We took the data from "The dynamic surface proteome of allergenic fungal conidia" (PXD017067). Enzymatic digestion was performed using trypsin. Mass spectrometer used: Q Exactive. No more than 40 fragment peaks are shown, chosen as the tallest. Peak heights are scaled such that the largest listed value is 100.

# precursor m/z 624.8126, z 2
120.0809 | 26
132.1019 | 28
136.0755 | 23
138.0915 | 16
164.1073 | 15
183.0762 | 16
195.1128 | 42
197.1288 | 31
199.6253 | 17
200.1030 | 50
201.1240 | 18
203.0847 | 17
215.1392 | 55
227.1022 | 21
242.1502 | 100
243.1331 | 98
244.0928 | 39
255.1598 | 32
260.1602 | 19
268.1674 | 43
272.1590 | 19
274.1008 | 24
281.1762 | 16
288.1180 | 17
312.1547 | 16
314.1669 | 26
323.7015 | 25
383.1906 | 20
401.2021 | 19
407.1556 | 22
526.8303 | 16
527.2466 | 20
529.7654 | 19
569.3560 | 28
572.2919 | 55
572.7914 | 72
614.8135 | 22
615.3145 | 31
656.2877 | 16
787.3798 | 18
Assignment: IESALSDAMAQL (confidence 90%)
PTMs: none
Elemental formula: C52H89N13O20S
Calculated mass: 1247.6068 Da
Matched intensity: 38%
Backbone bonds with an ion: 5 of 11
Peak labels:
132.1019 y1
215.1392 a2
242.1502 y2-H2O
243.1331 b2
260.1602 y2
272.1590 internal-SAL
274.1008 internal-SDA
288.1180 internal-ESA
312.1547 b3-H2O
314.1669 y3-NH3
383.1906 b4-H2O
401.2021 b4
787.3798 b8